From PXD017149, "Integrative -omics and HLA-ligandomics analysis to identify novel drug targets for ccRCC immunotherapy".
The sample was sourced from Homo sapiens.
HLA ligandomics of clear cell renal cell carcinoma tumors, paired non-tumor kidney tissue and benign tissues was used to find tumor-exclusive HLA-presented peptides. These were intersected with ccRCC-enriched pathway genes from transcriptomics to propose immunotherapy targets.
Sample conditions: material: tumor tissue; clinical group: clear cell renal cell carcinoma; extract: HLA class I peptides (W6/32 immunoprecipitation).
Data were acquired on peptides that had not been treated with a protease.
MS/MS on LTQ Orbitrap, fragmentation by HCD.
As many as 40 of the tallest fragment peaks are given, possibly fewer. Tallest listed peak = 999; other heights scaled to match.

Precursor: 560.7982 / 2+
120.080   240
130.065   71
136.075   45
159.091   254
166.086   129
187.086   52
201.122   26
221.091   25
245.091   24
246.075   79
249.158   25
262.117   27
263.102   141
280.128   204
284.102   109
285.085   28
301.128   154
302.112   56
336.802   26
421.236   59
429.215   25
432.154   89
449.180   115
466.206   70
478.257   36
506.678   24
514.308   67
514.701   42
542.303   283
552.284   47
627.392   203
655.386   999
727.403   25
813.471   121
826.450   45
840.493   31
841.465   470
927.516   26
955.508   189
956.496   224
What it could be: {"ARSNLIWNF": "confident, 99%"}
Modified residues: none
Elemental formula: C52H77N15O13
Monoisotopic mass: 1119.5825 Da
Matched intensity: 79%
Bond coverage: 5 of 8
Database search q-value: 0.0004
From protein: DnaJ homolog subfamily C member 13 (DNAJC13, O75165)
Position in protein: 770-778
Residues whose order the peaks leave open: A1-N4
Identified fragments:
ion	m/z
immonium F	120.08
immonium W	159.09
y1	166.09
y2-18	262.12
y2-17	263.10
y2	280.13
internal WN	301.13
b7(2+)	421.24
b4	429.22
y3-17	449.18
y3	466.21
b8(2+)	478.26
a5	514.31
b5	542.30
precursor-17(2+)	552.28
a6	627.39
b6	655.39
a7	813.47
b7	841.47
a8	927.52
b8	955.51